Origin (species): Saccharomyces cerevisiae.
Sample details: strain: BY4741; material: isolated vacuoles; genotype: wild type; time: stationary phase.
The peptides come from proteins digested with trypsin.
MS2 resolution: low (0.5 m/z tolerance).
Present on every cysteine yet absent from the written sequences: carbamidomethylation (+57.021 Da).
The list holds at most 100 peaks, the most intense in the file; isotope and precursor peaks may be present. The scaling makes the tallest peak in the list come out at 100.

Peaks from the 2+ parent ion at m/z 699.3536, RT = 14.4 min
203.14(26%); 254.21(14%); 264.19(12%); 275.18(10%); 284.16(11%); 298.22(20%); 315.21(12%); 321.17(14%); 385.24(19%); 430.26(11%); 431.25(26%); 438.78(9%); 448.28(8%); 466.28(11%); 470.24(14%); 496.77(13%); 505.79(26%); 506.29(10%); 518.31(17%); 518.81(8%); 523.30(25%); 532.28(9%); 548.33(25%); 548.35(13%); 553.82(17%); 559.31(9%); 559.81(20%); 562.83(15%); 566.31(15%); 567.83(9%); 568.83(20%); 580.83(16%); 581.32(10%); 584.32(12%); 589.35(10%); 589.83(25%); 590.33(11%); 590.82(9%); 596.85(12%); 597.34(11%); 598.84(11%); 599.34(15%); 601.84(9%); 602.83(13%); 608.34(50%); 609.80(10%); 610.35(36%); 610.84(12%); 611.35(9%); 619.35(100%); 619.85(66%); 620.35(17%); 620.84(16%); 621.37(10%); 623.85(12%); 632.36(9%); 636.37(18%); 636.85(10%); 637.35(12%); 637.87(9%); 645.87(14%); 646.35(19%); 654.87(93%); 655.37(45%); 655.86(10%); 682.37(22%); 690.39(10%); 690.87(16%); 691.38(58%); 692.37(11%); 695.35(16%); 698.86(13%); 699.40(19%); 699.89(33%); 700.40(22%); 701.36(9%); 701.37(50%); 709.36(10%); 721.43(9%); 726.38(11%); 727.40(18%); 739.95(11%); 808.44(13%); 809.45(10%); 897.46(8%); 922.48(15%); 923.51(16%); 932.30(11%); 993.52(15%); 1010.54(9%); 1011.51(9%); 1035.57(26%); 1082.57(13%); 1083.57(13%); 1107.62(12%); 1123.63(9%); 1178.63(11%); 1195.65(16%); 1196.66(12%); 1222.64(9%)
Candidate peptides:
1) TTIDQLHNSLNAA	99%
Mods: none | Molecular formula: C58H96N18O22 | Calculated mass: 1396.6947 Da | Mass error: -1.4 ppm | Share of listed intensity explained: 23% | Bond coverage: 11 of 12 | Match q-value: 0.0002 | Source protein: Class E vacuolar protein-sorting machinery protein HSE1 (HSE1, P38753) | Position in protein: 297-309 | Species: Saccharomyces cerevisiae | Measured neutral mass: 1396.693 Da | Cleavage: one end was not made by the enzyme
Fragment ions: 275.18 is y3+, 589.35 is y6+, 726.38 is y7+, 1082.57 is y10+, 1195.65 is y11+, 203.14 is b2+, 431.25 is b4+, 559.31 is b5+, 923.51 is b8+, 1010.54 is b9+, 1123.63 is b10+, 619.35 is b11++, 654.87 is b12++, 298.22 is b3-H2O+, 993.52 is b9-NH3+, 690.39 is p-H2O++, 1196.66 is y11+ isotope